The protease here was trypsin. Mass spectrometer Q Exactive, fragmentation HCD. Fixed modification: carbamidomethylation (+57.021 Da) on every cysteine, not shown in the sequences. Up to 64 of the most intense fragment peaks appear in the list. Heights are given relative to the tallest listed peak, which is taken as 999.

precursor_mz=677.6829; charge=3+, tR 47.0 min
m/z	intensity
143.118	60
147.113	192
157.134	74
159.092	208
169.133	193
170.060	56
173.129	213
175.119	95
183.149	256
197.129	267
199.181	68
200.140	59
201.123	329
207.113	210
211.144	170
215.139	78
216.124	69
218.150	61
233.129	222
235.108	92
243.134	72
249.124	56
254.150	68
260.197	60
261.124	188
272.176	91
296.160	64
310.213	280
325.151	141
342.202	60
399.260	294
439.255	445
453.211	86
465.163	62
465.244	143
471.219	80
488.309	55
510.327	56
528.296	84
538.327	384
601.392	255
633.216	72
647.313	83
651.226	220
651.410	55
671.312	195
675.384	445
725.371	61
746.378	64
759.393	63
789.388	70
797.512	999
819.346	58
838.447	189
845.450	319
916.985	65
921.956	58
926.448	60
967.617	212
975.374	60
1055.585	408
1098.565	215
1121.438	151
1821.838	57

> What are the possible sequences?
1. FSDDGEPSGTAGLPVLEVIK, almost certain

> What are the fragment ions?
797.51 (y7) | 439.26 (internal PVLE) | 538.33 (internal PVLEV) | 399.26 (y7^2+) | 310.21 (internal LPV) | 601.39 (y5) | 651.23 (b6) | 967.62 (y9) | 207.11 (a2) | 147.11 (y1) | 1121.44 (b12) | 235.11 (b2) | 471.22 (internal PSGTAG) | 633.22 (b6-H2O) | 465.16 (b4) | 260.20 (y2) | 342.20 (internal VLE) | 975.37 (b10-H2O) | 651.41 (internal PVLEVI) | 488.31 (y4)